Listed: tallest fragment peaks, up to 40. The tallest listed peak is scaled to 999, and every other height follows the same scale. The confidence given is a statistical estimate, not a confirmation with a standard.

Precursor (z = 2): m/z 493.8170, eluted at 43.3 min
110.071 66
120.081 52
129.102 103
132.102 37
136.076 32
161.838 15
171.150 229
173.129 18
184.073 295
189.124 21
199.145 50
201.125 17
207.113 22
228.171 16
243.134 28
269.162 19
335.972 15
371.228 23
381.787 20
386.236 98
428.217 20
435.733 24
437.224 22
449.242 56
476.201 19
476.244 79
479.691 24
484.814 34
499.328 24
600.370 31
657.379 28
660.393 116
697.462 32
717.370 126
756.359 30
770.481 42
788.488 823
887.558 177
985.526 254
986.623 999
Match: VVKEKLTGL - confident
Precursor error: +2.3 ppm | Share of listed intensity explained: 66% | Bonds covered: 6 of 8 | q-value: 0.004 | Protein: Spectrin beta chain, non-erythrocytic 1 (SPTBN1, Q01082) | Organism: Homo sapiens | Stretches of unproven order: E4-L6
Peak labels:
- 132.102: y1
- 171.150: a2
- 189.124: y2
- 199.145: b2
- 228.171: internal VK
- 371.228: internal EKL
- 386.236: y7-NH3^2
- 484.814: precursor-H2O^2
- 499.328: internal KEKL
- 660.393: y6
- 697.462: b6
- 770.481: y7-H2O
- 788.488: y7
- 887.558: y8
- 986.623: precursor

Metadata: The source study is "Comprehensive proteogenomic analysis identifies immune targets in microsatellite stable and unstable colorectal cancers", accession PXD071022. The origin of the sample is Homo sapiens. Recorded for this sample: material: primary tumor tissue (colon); clinical group: colorectal adenocarcinoma; extract: HLA class I peptides (W6/32 immunoprecipitation). No protease was used to prepare these peptides. Spectra were acquired on Orbitrap Ascend.